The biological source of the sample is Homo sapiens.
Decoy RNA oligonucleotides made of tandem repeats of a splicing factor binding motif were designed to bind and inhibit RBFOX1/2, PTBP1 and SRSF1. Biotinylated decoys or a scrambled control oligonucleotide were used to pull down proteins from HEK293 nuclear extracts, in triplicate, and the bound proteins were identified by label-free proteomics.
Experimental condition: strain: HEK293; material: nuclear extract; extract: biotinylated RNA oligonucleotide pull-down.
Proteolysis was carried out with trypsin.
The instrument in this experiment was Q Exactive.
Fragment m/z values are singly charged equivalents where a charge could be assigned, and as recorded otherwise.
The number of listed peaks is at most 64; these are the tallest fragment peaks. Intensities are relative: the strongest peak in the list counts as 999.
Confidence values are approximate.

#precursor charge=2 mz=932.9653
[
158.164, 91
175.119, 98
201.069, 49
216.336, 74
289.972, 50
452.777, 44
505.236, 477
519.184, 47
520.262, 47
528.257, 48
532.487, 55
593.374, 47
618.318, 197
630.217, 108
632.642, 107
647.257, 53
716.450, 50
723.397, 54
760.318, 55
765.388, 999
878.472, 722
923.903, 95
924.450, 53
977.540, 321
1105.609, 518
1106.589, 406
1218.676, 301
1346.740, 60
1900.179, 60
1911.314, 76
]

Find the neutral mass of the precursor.
The neutral mass is 1863.916 Da, from (m/z − 1.00728) × 2.

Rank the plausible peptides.
MSADNQLQVIFITNDR
Estimated confidence: 0.99

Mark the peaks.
{"y1": 175.119, "b2-H2O": 201.069, "y4": 505.236, "b5": 519.184, "y5": 618.318, "b6-NH3": 630.217, "b7": 760.318, "y6": 765.388, "y7": 878.472, "p-NH3++": 924.450, "y8": 977.540, "y9": 1105.609, "y10": 1218.676, "y11": 1346.740}